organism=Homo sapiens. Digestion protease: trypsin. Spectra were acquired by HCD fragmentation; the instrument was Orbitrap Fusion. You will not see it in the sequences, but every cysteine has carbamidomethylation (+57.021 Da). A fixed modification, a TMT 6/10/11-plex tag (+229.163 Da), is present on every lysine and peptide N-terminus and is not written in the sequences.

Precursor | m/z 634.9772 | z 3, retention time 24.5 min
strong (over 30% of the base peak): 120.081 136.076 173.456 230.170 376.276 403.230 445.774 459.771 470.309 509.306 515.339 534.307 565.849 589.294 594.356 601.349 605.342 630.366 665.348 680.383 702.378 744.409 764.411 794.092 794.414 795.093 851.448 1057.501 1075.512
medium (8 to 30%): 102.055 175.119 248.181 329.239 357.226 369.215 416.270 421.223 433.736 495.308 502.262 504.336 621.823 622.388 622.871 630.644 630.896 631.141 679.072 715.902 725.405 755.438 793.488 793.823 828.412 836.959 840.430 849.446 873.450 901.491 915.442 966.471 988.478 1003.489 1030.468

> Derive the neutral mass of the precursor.
A neutral mass of 1901.910 Da follows from (m/z − 1.00728) × 3.

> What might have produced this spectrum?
{"VSVDNEDSYMLVM[Oxidation]R": 0.99}

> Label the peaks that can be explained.
630.366 -> b4 | 136.076 -> immonium Y | 230.170 -> tag ion | 744.409 -> b5 | 665.348 -> y5 | 601.349 -> y5-CH4SO | 534.307 -> y4 | 1057.501 -> b8-H2O | 470.309 -> y4-CH4SO | 515.339 -> b3 | 1075.512 -> b8 | 851.448 -> y7-CH4SO | 764.411 -> y6-CH4SO | 175.119 -> y1 | 988.478 -> b7 | 421.223 -> y3 | 416.270 -> b2 | 966.471 -> y8-CH4SO | 329.239 -> b1 | 102.055 -> immonium E | 357.226 -> y3-CH4SO | 915.442 -> y7 | 873.450 -> b6 | 1030.468 -> y8 | 828.412 -> y6